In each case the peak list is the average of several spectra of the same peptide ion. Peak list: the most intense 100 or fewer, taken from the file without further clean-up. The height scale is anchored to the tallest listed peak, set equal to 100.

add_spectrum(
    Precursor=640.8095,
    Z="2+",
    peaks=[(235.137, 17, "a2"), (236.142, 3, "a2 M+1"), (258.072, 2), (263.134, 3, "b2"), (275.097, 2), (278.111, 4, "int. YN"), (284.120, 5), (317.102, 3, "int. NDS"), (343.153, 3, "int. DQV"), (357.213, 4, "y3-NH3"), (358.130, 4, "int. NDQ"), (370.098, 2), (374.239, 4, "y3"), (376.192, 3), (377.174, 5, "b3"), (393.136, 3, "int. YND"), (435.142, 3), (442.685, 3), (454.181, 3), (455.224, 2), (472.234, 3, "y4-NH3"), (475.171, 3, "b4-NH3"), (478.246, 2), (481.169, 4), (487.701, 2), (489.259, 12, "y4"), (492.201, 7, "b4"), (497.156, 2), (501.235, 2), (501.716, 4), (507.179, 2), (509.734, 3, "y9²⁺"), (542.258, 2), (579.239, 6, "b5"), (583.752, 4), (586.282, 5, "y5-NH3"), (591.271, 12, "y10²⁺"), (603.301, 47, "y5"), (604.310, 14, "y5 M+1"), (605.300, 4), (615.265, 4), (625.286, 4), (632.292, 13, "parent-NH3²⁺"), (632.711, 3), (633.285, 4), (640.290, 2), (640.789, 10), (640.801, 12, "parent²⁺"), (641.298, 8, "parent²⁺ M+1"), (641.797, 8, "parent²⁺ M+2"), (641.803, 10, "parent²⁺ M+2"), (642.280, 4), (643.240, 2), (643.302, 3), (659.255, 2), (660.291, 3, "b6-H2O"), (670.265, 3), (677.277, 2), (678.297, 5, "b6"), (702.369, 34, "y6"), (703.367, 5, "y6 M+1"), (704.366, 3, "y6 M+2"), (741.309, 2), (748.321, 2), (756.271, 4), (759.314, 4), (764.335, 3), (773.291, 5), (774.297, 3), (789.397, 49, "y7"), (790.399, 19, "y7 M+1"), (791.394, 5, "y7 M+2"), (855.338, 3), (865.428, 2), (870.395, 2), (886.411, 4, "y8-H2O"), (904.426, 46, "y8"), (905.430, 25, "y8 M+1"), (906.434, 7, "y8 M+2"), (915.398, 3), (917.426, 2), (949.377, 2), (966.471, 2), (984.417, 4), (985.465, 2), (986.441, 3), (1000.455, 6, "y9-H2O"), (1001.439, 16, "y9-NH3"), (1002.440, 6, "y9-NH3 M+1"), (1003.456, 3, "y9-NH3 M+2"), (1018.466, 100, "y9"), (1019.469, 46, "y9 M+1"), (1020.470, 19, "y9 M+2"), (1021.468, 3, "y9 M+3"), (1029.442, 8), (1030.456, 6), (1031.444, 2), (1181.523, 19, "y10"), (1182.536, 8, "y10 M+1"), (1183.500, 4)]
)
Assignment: VYNDSVNDQVK (99%)
Modifications: none; Molecular formula: C54H85N15O21; Calculated mass: 1279.6044 Da; Explained intensity: 79%; Bonds covered: 8 of 10

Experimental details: The origin of the sample is Zea mays. The technique used to fragment the peptides was CID.